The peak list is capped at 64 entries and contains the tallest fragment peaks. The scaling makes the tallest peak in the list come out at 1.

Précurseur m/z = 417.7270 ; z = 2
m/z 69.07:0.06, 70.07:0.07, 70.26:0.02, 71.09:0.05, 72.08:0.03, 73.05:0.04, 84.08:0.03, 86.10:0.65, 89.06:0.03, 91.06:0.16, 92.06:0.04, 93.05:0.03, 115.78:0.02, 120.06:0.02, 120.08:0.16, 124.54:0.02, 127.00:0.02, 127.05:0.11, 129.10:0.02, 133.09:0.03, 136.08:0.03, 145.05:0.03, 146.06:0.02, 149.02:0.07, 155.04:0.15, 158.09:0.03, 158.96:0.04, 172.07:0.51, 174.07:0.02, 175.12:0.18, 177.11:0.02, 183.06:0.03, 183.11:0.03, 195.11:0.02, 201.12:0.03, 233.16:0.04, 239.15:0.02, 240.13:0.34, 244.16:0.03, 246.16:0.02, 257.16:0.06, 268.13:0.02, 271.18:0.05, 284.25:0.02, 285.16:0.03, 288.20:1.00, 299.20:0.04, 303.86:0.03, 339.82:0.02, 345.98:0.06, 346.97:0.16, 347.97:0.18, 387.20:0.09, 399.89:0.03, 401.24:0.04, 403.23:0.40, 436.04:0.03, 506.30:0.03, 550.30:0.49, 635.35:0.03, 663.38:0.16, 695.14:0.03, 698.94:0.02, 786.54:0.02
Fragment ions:
m/z 175.12: y1
m/z 288.20: y2
m/z 403.23: y3
m/z 550.30: y4
m/z 663.38: y5
m/z 172.07: b2
m/z 285.16: b3
m/z 158.09: y1-NH3
m/z 271.18: y2-NH3
m/z 155.04: b2-NH3
m/z 268.13: b3-NH3
m/z 257.16: a3
m/z 86.10: immonium L/I
m/z 120.08: immonium F
Ranked matches:
1. GNIFDIR	98%
Mods: none
Molecular formula: C37H59N11O11
Theoretical neutral mass: 833.4396 Da
Mass error: -0.1 ppm
Share of listed intensity explained: 61%
Bond coverage: 5 of 6
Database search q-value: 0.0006
Protein: Ammonia monooxygenase subunit B (amoB, A0A060HVN7)
Taxon: Nitrososphaera viennensis
Termini: one end was not made by the enzyme
Residues the ladder does not order: G1-N2

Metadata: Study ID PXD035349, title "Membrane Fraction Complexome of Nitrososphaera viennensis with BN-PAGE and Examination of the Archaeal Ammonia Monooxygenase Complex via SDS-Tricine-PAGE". Derived from Nitrososphaera viennensis EN76. Sample conditions: strain: EN76; material: membrane fraction; medium: freshwater medium with ammonium chloride and pyruvate; setting: continuous bioreactor culture; extract: n-dodecyl-beta-D-maltoside solubilised membrane proteins, gel bands. Digestion enzyme: trypsin. Analysis was carried out on Q Exactive HF. Multiply charged fragments may be listed at their singly charged m/z, since the data were charge-deconvoluted.